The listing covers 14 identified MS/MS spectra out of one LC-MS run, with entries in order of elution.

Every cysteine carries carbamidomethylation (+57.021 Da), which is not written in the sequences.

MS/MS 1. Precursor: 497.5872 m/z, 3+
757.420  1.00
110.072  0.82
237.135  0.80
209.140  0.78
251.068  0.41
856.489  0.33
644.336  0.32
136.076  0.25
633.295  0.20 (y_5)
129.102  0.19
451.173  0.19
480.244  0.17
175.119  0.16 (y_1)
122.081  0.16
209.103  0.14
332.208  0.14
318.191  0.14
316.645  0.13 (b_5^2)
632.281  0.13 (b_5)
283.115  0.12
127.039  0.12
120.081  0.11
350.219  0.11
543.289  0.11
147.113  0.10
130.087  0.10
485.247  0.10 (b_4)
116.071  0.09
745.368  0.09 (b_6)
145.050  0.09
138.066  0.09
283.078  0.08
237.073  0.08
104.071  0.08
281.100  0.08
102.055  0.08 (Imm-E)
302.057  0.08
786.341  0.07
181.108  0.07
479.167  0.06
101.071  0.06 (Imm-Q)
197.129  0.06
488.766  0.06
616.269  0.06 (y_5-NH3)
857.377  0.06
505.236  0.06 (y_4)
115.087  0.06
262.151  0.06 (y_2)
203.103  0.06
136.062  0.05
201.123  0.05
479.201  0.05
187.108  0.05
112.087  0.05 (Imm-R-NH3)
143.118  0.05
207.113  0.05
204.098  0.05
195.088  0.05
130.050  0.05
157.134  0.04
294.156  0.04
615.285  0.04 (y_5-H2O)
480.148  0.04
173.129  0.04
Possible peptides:
- RAEQM(ox)LIQNESR - 0.90
Elemental formula: C59H103N21O22S
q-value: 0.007

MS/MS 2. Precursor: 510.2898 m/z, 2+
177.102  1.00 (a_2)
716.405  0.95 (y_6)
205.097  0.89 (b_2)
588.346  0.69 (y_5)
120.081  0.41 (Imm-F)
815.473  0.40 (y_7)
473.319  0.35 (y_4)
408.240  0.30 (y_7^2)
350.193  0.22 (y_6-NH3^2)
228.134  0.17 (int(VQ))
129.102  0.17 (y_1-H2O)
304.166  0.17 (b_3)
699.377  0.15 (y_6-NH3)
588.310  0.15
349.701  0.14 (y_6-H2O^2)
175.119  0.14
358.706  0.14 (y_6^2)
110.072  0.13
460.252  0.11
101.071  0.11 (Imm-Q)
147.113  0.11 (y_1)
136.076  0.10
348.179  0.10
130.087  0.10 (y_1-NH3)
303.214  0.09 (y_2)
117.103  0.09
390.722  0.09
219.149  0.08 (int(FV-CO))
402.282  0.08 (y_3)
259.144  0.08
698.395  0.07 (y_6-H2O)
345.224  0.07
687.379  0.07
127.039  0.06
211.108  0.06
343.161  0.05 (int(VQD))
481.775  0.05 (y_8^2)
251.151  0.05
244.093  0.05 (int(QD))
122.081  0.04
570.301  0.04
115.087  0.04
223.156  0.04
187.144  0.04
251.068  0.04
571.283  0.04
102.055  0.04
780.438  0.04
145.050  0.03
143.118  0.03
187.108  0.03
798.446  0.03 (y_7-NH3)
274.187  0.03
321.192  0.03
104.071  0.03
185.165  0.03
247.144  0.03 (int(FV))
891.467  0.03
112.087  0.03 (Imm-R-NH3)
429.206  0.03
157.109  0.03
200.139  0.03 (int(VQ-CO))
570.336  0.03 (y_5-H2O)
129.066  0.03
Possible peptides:
- GFVQDAVRK - 0.99
Elemental formula: C45H74N14O13
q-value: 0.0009

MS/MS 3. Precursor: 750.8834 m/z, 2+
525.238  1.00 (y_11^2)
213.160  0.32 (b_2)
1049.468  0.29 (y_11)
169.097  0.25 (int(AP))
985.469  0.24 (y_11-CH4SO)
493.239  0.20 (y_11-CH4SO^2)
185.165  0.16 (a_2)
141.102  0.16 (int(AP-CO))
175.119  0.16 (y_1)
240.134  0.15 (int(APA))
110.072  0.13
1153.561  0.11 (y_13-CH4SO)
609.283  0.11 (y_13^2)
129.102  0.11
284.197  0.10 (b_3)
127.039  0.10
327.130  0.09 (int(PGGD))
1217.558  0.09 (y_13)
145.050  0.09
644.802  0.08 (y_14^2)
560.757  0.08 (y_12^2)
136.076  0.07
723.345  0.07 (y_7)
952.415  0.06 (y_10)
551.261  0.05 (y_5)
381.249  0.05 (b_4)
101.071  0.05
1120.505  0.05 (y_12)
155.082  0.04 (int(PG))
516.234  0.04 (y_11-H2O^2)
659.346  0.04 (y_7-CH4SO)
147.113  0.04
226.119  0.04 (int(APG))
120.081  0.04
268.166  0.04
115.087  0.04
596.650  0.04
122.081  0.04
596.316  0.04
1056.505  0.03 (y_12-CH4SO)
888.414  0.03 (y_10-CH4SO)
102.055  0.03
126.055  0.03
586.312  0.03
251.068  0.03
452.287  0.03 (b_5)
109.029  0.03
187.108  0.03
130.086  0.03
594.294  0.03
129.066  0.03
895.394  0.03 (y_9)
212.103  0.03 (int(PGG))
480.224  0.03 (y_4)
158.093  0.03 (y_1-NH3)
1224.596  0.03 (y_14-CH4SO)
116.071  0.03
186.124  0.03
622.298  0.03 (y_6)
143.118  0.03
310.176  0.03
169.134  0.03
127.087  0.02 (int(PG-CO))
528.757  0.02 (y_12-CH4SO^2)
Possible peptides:
- VLAPAPGGDTAASAM(ox)R - 0.99
Elemental formula: C62H105N19O22S
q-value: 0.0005

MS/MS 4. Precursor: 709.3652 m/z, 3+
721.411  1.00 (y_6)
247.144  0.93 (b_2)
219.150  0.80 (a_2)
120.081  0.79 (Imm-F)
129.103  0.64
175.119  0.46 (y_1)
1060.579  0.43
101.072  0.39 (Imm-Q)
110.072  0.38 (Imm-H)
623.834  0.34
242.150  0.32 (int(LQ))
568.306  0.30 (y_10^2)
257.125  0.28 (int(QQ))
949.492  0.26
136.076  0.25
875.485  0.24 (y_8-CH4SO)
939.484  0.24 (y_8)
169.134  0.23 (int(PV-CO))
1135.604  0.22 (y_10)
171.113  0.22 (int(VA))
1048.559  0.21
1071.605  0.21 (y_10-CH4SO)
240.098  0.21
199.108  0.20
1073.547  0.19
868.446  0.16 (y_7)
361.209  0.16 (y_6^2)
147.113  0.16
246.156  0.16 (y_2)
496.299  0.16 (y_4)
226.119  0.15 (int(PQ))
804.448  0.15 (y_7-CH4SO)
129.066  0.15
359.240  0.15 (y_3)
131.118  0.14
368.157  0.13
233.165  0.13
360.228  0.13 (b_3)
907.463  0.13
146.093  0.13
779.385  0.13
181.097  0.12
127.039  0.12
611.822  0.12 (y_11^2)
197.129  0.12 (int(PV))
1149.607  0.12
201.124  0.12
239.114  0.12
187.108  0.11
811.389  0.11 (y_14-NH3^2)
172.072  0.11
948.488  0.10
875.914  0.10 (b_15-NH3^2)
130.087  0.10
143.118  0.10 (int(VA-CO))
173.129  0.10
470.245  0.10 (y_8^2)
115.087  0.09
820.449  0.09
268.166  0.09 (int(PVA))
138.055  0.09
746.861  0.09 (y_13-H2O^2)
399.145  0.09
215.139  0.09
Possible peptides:
- VFLQQQCSPVAM(ox)PQHLAR - 0.99
Elemental formula: C92H148N28O26S2
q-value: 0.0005

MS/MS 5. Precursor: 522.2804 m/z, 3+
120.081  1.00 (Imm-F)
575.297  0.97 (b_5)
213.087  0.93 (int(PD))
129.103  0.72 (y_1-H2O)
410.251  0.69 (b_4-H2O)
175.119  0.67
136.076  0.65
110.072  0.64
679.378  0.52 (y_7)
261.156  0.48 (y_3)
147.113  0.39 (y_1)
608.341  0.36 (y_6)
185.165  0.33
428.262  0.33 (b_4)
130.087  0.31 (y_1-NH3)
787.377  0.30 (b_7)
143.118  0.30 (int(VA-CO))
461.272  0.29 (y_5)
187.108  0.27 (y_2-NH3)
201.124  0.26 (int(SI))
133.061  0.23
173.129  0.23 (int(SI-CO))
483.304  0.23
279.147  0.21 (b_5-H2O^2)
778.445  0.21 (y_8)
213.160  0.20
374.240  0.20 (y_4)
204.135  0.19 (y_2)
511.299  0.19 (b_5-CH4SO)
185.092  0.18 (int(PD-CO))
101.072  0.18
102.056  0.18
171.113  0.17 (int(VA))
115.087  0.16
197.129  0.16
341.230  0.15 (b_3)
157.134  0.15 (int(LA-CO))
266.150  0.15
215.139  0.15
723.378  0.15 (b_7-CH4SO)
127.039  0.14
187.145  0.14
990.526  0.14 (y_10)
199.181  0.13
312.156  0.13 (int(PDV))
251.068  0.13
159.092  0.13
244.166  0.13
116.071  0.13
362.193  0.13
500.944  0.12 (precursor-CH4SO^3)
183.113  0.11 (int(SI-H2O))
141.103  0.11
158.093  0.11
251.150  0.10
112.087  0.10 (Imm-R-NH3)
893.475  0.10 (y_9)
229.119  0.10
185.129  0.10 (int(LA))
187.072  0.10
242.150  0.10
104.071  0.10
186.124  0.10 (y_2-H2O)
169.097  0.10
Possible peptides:
- RLASM(ox)PDVAFSIGGK - 0.99
Elemental formula: C68H113N19O21S
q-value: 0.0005

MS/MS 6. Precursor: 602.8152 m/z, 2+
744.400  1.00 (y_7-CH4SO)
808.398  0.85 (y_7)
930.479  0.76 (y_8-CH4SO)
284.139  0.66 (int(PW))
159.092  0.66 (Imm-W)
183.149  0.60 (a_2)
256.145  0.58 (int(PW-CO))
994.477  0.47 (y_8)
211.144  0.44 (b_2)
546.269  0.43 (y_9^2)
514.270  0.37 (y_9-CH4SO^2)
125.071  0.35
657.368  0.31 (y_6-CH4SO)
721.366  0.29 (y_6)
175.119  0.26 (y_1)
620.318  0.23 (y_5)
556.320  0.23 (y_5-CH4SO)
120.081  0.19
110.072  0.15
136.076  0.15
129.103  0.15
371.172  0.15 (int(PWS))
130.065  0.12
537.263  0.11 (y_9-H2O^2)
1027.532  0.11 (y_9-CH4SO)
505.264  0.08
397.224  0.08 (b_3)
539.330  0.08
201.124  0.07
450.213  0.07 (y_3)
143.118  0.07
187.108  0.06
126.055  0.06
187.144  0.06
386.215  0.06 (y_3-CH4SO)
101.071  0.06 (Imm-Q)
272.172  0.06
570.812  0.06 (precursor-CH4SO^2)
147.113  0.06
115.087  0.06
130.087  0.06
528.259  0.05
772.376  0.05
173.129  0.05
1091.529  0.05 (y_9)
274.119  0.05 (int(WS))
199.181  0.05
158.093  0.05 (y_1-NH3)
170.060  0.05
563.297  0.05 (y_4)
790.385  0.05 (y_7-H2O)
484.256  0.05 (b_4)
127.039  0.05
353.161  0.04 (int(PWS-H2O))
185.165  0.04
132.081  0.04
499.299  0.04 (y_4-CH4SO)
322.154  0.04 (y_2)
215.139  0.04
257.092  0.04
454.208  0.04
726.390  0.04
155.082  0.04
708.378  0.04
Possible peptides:
- LPWSTGLQM(ox)R - 0.99
Elemental formula: C53H85N15O15S
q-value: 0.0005

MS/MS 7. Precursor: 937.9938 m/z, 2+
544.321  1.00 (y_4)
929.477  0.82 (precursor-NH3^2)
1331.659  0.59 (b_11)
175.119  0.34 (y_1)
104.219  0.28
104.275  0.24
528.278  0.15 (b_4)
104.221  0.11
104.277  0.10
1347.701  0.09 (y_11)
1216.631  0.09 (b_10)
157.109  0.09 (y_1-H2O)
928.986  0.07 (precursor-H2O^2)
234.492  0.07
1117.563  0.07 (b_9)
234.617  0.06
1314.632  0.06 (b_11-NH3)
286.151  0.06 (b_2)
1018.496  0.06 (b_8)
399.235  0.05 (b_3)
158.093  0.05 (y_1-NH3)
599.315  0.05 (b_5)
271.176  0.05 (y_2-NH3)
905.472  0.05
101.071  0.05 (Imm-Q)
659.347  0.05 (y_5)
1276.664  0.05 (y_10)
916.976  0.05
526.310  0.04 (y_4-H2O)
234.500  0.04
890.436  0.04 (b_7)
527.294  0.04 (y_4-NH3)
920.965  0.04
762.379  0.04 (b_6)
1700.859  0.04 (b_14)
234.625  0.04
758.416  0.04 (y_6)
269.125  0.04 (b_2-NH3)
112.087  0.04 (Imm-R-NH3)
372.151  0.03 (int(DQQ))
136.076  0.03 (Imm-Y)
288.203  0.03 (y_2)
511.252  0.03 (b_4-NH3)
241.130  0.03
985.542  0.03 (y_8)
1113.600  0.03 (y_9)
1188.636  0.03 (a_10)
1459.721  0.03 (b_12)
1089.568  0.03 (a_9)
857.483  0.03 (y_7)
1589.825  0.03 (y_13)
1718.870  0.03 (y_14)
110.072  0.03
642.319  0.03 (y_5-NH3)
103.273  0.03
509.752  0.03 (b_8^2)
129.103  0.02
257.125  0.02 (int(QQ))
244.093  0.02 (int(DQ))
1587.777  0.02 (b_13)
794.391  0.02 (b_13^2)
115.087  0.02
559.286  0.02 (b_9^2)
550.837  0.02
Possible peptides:
- RELEAYQQVVDQQLR - 0.99
Elemental formula: C80H131N25O27
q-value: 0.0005

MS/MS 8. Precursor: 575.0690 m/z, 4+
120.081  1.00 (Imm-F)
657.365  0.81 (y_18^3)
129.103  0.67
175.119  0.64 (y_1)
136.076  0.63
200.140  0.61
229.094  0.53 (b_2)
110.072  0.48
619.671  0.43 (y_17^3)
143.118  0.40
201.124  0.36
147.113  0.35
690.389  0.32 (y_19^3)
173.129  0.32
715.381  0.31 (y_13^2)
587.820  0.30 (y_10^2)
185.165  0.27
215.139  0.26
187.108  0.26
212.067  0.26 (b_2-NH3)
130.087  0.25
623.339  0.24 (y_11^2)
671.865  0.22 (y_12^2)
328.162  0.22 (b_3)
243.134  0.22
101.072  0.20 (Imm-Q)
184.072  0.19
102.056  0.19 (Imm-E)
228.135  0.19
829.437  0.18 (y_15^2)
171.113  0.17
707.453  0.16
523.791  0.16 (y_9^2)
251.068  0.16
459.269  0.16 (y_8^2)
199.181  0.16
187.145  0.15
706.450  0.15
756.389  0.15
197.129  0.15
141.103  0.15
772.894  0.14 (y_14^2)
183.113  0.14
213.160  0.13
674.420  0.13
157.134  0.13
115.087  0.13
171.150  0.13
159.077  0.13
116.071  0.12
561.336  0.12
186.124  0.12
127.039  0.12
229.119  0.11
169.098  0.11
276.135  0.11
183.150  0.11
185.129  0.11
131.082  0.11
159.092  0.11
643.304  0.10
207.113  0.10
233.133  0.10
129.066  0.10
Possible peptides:
- NNVIAKLDSPAQELTFGRPAR - 0.99
Elemental formula: C100H165N31O31
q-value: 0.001

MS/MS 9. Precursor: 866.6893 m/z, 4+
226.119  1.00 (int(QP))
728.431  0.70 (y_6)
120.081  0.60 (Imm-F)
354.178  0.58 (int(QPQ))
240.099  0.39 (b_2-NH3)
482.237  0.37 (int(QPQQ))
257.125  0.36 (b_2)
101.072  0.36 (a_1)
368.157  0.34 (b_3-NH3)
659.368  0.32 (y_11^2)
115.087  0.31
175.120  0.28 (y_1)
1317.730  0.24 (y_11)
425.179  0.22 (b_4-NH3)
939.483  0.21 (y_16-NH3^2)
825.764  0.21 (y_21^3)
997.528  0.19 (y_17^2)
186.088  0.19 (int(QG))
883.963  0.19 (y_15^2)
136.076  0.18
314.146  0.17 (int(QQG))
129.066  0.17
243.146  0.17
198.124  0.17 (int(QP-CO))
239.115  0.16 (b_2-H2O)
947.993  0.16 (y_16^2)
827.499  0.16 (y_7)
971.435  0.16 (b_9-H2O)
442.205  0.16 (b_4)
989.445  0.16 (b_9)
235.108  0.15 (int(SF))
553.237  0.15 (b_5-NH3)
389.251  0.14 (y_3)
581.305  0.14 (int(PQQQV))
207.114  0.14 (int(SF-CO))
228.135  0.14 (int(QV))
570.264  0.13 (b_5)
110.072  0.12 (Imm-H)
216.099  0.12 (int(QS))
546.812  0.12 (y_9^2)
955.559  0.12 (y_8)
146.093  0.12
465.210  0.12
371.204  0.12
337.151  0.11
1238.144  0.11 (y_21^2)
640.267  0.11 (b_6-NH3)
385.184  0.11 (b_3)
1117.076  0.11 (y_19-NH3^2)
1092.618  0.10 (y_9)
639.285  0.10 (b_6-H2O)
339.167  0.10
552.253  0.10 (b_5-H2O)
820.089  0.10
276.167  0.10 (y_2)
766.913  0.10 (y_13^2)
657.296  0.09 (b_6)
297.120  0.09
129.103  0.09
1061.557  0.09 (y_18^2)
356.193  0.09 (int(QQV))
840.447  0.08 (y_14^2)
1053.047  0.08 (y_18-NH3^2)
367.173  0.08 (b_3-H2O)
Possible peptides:
- QQQGQSFGQPQQQVQSFSQPQHQVPIEITR - 0.99
Elemental formula: C149H231N47O49
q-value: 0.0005

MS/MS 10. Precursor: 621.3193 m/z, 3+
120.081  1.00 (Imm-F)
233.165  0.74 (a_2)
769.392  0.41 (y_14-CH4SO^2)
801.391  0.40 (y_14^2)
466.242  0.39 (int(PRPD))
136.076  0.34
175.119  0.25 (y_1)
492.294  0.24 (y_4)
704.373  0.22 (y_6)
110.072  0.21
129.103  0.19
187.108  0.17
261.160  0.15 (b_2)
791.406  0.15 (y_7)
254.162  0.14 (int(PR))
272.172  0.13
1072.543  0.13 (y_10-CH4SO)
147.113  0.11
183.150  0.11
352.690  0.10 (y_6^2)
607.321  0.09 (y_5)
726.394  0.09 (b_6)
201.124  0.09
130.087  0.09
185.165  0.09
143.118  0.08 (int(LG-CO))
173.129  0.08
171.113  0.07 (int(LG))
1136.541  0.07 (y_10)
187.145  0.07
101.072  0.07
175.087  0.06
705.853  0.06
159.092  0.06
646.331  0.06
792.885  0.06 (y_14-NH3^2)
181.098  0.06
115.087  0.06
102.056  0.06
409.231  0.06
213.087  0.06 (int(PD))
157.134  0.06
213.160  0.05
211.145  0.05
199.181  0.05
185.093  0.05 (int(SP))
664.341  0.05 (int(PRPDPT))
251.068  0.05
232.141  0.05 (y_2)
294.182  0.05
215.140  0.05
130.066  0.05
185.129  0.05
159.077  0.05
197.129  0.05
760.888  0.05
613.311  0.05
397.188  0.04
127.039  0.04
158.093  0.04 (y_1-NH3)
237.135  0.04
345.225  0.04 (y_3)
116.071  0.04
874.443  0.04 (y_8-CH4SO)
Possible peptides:
- LFPRPDPTM(ox)SPDFLGR - 0.99
Elemental formula: C84H128N22O24S
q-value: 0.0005

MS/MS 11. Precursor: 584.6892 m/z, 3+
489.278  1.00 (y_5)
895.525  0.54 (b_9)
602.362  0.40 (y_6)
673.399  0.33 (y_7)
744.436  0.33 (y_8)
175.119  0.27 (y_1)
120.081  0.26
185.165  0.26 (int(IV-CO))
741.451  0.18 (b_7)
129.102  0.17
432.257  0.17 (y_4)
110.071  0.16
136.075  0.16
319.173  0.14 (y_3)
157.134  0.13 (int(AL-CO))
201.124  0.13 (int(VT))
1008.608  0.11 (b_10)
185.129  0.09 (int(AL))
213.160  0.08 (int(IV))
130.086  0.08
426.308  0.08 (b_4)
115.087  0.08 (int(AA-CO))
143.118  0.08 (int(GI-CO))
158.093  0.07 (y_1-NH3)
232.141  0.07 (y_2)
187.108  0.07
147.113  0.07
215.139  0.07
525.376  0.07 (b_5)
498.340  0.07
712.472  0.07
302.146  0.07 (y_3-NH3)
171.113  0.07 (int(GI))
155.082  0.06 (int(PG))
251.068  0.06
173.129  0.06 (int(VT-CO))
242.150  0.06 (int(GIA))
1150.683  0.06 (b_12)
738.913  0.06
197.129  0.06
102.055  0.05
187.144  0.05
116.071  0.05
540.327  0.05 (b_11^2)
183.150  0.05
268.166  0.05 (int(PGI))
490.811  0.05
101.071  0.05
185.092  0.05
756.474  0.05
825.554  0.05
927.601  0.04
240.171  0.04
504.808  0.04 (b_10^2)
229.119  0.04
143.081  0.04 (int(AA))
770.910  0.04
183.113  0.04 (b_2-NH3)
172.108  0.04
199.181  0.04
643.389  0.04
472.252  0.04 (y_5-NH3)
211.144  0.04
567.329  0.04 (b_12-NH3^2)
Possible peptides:
- KALIVTDPGIAAIGLSGR - 0.99
Elemental formula: C78H138N22O23
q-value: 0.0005

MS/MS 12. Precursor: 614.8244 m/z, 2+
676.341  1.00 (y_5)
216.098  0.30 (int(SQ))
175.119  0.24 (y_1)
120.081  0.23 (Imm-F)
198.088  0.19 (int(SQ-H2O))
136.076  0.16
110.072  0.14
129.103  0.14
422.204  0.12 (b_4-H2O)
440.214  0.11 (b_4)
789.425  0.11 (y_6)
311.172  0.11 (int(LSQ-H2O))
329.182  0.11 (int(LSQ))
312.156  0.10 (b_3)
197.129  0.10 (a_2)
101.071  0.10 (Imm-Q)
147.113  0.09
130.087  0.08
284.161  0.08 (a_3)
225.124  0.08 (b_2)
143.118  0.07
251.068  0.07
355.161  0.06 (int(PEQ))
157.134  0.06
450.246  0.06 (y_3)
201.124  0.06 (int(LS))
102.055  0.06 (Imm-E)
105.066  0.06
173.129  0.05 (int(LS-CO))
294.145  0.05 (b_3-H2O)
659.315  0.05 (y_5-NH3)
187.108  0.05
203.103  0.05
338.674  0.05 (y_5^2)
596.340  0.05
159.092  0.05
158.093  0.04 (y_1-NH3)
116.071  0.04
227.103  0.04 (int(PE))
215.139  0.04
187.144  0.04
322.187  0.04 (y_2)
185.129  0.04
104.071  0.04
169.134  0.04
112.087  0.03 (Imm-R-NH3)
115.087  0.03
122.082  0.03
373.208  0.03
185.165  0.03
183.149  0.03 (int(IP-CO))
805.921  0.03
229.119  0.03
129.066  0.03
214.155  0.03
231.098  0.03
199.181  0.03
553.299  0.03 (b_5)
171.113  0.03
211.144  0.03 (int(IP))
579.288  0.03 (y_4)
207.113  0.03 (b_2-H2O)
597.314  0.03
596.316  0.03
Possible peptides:
- (pyro)-QLSQIPEQFR - 0.99
Elemental formula: C55H85N15O17
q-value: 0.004

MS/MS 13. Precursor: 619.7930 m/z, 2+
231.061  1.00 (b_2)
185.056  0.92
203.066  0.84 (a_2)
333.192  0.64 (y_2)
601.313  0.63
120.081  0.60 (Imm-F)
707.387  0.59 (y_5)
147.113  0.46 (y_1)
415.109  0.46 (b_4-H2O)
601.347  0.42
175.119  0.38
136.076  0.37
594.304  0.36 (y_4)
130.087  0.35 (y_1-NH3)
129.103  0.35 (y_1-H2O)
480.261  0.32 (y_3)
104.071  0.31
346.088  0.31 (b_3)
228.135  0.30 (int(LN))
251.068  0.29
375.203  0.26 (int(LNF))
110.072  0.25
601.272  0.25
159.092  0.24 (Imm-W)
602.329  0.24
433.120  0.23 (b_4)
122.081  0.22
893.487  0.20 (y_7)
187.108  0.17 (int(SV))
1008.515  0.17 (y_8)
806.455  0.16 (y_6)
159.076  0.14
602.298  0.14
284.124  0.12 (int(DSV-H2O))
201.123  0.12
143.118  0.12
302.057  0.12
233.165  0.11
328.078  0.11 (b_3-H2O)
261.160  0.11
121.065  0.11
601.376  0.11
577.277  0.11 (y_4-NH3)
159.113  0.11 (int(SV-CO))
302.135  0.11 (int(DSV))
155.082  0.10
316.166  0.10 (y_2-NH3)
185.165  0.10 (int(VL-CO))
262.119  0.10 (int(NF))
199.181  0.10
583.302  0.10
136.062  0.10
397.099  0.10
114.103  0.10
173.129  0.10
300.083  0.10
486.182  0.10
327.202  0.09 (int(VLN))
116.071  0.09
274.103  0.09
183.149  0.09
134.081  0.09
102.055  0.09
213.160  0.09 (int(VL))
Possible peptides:
- DDDSVLNFWK - 0.99
Elemental formula: C56H79N13O19
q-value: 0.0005

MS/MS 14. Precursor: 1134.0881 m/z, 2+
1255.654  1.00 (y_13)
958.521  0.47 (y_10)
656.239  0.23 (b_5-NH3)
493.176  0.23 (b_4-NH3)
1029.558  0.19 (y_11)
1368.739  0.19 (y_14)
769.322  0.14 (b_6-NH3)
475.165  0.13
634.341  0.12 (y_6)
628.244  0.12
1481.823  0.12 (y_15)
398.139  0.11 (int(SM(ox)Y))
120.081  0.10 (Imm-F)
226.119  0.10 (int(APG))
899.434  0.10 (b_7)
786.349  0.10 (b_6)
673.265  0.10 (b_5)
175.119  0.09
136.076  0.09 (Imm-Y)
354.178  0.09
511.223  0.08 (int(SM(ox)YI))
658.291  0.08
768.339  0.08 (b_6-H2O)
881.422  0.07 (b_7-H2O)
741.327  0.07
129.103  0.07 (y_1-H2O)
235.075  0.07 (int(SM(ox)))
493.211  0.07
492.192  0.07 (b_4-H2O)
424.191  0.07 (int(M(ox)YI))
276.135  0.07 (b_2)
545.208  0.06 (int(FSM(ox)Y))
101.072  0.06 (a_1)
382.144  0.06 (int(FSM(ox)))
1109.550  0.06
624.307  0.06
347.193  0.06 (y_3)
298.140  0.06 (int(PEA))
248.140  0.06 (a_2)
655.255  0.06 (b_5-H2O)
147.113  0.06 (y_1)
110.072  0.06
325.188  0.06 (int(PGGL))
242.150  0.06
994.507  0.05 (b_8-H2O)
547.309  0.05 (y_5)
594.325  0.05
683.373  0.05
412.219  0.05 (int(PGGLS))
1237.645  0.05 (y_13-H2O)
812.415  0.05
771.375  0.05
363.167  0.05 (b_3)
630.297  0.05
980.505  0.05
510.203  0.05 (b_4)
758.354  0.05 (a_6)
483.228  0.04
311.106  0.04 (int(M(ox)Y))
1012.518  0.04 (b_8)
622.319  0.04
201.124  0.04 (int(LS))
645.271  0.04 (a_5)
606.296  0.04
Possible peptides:
- QFSM(ox)YILLPEAPGGLSSLAEK - 0.99
Elemental formula: C103H163N23O32S
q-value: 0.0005

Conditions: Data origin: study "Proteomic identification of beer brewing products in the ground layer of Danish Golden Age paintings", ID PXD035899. Sample conditions: material: painting ground layer (canvas). Enzymatic digestion was performed using trypsin. The measurements used Q Exactive HF as the mass spectrometer and HCD for fragmentation.